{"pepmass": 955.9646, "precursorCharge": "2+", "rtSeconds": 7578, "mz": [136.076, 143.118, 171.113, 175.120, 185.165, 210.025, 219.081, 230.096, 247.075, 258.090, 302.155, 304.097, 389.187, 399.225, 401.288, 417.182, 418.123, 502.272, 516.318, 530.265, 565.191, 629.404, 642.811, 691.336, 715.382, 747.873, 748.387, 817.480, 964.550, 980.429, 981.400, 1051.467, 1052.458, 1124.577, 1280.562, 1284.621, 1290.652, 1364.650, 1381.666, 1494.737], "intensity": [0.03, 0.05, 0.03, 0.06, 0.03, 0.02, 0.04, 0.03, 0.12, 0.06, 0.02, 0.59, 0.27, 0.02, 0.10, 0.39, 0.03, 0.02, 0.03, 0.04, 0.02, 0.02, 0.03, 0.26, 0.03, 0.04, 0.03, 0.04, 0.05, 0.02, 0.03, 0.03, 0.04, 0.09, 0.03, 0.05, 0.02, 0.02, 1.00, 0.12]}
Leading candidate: DMGIIPC(+57.02)C(+57.02)FSTLDLLR - near certain
Mass error: +2.4 ppm
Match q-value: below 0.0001
Residues whose order the peaks leave open: D1-M2, S10-T11
Fragment matches: 143.118 (GI-CO internal); 171.113 (GI internal); 175.120 (y1); 219.081 (a2); 230.096 (PC(+57.02)-CO internal); 247.075 (b2); 258.090 (PC(+57.02) internal); 302.155 (MGI internal); 304.097 (b3); 389.187 (a4); 401.288 (y3); 417.182 (b4); 418.123 (PC(+57.02)C(+57.02) internal); 502.272 (a5); 516.318 (y4); 530.265 (b5); 565.191 (PC(+57.02)C(+57.02)F internal); 629.404 (y5); 642.811 (y10²⁺); 691.336 (y11²⁺); 747.873 (y12²⁺); 817.480 (y7); 964.550 (y8); 1124.577 (y9); 1284.621 (y10); 1364.650 (y11-NH3); 1381.666 (y11); 1494.737 (y12)

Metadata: The digest was prepared with trypsin. Recorded on Q Exactive.